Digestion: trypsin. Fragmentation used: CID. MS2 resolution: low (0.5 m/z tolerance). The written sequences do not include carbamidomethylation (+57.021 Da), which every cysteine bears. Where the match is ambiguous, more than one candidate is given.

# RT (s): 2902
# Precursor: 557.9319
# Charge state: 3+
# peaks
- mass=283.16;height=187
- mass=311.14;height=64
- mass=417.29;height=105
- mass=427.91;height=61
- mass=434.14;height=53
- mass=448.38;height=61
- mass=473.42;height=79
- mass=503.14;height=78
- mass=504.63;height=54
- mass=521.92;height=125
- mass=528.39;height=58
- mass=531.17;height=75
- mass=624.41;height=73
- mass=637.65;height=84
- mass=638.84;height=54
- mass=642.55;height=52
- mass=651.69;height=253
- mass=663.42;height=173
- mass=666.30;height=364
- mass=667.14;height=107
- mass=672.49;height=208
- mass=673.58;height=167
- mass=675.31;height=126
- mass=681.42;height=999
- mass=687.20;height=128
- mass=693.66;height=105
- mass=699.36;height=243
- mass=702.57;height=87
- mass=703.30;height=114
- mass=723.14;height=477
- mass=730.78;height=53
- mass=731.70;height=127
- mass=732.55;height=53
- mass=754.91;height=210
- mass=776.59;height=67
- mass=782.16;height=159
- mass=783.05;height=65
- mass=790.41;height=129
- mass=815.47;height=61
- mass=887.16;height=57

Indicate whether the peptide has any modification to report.
Negative.

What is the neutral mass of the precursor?
1670.774 Da = 3 × (m/z − 1.00728).

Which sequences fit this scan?
YFNDKTIDEELER, probability 99%

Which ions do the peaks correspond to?
681.42 y11++, 754.91 y12++, 672.49 y11-H2O++, 283.16 a2, 790.41 y6, 675.31 y5, 417.29 y3, 624.41 y10++, 311.14 b2, 528.39 y4-H2O

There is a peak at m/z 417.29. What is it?
m/z 417.29 is identified as y3, representing the last 3 residues (LER), charge 1+.

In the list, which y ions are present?
y3, y5, y6, y10, y11 and y12.